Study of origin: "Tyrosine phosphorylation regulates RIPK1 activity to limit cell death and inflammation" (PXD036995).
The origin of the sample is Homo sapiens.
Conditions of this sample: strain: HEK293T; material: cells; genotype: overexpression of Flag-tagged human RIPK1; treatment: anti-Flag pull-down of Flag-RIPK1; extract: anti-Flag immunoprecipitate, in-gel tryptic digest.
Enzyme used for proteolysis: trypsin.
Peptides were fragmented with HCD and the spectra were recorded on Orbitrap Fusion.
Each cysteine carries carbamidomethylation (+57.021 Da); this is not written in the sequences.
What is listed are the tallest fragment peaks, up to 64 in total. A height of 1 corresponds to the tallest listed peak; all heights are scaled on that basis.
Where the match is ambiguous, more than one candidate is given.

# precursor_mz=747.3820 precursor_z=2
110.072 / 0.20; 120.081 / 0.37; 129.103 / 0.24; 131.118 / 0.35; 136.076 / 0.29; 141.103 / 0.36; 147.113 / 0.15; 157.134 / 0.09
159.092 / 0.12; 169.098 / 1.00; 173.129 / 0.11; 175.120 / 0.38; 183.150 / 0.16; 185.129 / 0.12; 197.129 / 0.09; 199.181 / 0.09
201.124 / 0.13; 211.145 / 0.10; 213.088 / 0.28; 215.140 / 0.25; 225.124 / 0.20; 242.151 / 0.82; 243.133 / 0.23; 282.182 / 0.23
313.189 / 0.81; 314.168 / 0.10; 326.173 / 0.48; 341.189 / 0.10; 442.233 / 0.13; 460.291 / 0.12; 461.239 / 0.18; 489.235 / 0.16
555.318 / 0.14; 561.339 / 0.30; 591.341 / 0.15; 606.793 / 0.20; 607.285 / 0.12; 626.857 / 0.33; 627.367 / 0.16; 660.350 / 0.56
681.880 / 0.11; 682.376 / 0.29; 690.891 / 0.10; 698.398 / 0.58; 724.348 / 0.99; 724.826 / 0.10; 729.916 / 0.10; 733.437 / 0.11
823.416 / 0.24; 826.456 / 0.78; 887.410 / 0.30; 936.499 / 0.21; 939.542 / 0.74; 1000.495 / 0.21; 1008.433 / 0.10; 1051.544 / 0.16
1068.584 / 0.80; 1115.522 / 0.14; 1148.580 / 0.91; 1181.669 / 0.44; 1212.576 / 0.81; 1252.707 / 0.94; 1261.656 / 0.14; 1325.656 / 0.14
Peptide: APLPDLYPFGTM(ox)R [0.99]
Theoretical neutral mass: 1492.7384 Da
Bonds covered: 7 of 12
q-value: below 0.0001
Protein match: Probable ATP-dependent RNA helicase DDX17 (DDX17, Q92841)
Position in protein: 69-81
Residues the ladder does not order: A1-P2, P8-M12
Peak labels: 120.081 [F immonium]; 136.076 [Y immonium]; 141.103 [a2]; 169.098 [b2]; 175.120 [y1]; 282.182 [b3]; 326.173 [LPD internal]; 489.235 [PDLY internal]; 606.793 [y10(2+)]; 660.350 [y6-64]; 724.348 [y6]; 823.416 [y7-64]; 887.410 [y7]; 936.499 [y8-64]; 1000.495 [y8]; 1115.522 [y9]; 1148.580 [y10-64]; 1212.576 [y10]; 1261.656 [y11-64]; 1325.656 [y11]